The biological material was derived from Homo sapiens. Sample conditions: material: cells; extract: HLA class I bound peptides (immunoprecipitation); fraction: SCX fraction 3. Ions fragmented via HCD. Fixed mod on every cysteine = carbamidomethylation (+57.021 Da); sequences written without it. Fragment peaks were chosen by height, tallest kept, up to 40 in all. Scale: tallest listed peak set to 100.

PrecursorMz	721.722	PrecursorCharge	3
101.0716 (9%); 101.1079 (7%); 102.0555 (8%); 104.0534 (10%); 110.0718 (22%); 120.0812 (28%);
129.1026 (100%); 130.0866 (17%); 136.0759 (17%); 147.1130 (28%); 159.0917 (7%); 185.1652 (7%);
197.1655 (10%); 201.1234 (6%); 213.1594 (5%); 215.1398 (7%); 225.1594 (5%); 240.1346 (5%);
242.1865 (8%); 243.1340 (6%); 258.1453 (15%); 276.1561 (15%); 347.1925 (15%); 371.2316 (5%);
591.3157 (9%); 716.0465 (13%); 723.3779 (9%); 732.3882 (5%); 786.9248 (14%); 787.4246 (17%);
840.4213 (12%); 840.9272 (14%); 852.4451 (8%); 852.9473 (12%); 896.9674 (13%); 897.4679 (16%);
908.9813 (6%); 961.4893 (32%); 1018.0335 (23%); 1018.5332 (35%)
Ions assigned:
y1-H2O: 129.10
y18++ M+1: 1018.53
y17++: 961.49
y1: 147.11
F immonium: 120.08
y18++: 1018.03
y1-NH3: 130.09
b14++ M+1: 787.42
y16++ M+1: 897.47
y2-H2O: 258.15
y3: 347.19
y2: 276.16
b14++: 786.92
y15++ M+1: 840.93
prec-NH3+++: 716.05
y16++: 896.97
y15++: 840.42
b15++ M+1: 852.95
M immonium: 104.05
y5: 591.32
y13-H2O++: 723.38
b15++: 852.45
b2: 242.19
E immonium: 102.06
internal LE-CO: 215.14
a1: 101.11
internal LS: 201.12
internal LE: 243.13
b16++: 908.98
b2-NH3: 225.16
b3: 371.23
y13++: 732.39
Top hit: KLELSENRIFGGLDMLAEK [near certain]
Formula: C95H159N25O30S
Share of listed intensity explained: 86%
Bond coverage: 10 of 18
Protein's organism: Homo sapiens
Observed mass: 2162.144 Da
Stretches of unproven order: S5-E6, N7-D14